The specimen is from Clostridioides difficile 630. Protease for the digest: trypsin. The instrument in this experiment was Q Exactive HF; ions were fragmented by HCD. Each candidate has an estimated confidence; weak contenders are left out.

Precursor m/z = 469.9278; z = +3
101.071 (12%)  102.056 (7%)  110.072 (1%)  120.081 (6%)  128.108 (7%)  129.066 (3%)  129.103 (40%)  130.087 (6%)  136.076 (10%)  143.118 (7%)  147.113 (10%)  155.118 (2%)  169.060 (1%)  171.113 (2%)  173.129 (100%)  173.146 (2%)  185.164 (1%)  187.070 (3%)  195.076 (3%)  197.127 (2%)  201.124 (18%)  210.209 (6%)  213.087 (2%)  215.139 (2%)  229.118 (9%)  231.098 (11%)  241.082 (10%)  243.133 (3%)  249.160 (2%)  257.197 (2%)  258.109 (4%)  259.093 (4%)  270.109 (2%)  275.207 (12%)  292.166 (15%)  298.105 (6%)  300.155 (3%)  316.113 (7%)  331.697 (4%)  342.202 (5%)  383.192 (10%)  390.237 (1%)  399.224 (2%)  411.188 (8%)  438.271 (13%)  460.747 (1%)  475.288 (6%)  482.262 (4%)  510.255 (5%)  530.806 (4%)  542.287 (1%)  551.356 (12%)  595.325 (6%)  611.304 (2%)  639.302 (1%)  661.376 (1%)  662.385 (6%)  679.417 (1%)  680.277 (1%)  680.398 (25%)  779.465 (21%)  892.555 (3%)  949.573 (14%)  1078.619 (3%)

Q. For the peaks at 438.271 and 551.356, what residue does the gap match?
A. For a gap of 113.085, the match is leucine or isoleucine (L/I), with residue mass 113.084.

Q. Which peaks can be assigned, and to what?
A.
* 102.06 = Imm-E
* 129.10 = y1-H2O
* 130.09 = y1-NH3
* 136.08 = Imm-Y
* 143.12 = GL-CO internal
* 147.11 = y1
* 169.06 = EG-H2O internal
* 171.11 = GL internal
* 173.13 = a2
* 187.07 = EG internal
* 201.12 = b2
* 215.14 = EI-CO internal
* 229.12 = VE internal
* 231.10 = EE-CO internal
* 241.08 = EE-H2O internal
* 243.13 = EI internal
* 257.20 = y2-H2O
* 259.09 = EE internal
* 275.21 = y2
* 292.17 = YK internal
* 298.11 = EEG-H2O internal
* 300.16 = EGL internal
* 316.11 = EEG internal
* 331.70 = y5-H2O++
* 342.20 = LVE internal
* 390.24 = y6++
* 399.22 = EGLV internal
* 438.27 = y3
* 475.29 = y8++
* 530.81 = y9-H2O++
* 551.36 = y4
* 595.33 = y10-H2O++
* 611.30 = b6-H2O
* 662.39 = y5-H2O
* 680.40 = y5
* 779.47 = y6
* 892.56 = y7
* 949.57 = y8
* 1078.62 = y9

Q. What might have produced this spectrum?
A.
1. TVEEGLVEIYKK	confident

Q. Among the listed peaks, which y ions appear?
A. y1, y2, y3, y4, y5, y6, y7, y8 and y9.

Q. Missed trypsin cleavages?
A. 1, located after K11.